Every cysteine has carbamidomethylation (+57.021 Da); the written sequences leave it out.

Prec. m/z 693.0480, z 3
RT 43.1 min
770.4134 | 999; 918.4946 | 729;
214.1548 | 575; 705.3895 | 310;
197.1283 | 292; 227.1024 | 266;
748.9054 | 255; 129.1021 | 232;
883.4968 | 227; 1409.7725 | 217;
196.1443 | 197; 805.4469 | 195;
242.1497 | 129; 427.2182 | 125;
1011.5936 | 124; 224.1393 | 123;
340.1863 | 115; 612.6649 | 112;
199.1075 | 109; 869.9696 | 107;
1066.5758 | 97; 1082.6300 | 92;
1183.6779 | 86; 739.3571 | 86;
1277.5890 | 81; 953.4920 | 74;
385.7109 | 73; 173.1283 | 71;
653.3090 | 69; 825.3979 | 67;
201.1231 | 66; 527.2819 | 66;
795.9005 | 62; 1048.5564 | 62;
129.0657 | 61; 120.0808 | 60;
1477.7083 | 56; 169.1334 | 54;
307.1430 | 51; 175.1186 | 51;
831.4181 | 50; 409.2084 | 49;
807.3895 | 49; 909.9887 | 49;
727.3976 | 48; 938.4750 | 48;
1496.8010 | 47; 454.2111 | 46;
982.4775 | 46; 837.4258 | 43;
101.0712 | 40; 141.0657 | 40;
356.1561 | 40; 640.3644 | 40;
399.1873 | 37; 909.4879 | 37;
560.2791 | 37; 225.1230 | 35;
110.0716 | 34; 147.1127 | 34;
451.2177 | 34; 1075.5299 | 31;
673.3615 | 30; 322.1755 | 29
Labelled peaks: y1 +R at 175.1186; y4 +QQE at 560.2791; y5 +L at 673.3615; y6 +P at 770.4134; y6(2+) at 385.7109; y7 +I at 883.4968; y8 +K at 1011.5936; y9 +A at 1082.6300; y10 +T at 1183.6779; y12 +PE at 1409.7725; y12(2+) at 705.3895; y13 +S at 1496.8010; y13(2+) at 748.9054; y14(2+) +L at 805.4469; y15(2+) +E at 869.9696; y16(2+) +P at 918.4946; y16(3+) at 612.6649; b2 +QL at 242.1497; y16-H2O(2+) at 909.4879; y16-NH3(2+) at 909.9887; b2-H2O at 224.1393; b2-NH3 at 225.1230; b3-NH3 at 322.1755; b4-NH3 at 451.2177; a1 at 101.0712; a2 at 214.1548; internal-PE-CO at 199.1075; internal-PE at 227.1024; internal-LPE at 340.1863; internal-PETA at 399.1873; internal-PELS at 427.2182; internal-PETAK at 527.2819; internal-PETAKI at 640.3644
Possible peptides:
- QLPELSPETAKIPLQQER (99%)
Formula: C91H153N25O30 | Theoretical neutral mass: 2076.1215 Da | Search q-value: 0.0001 | From protein: Isoform 10 of Sorbin and SH3 domain-containing protein 2 (SORBS2, O94875-10) | Position in protein: 131-148
Looks chimeric with: ISNTAISISDHTALAQFCK (3+, m/z 693.02): y1 at 147.1127; b2 at 201.1231; y2 at 307.1430; y3 at 454.2111; y5 at 653.3090; y7 at 837.4258; y8 at 938.4750; y9 at 1075.5299; y11 at 1277.5890; y13 at 1477.7083

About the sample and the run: This sample is of Homo sapiens origin. Recorded for this sample: material: right atrium biopsy; clinical group: mitral valve regurgitation; fraction: 5. The sample was digested using trypsin. Instrument and fragmentation method: Q Exactive, HCD.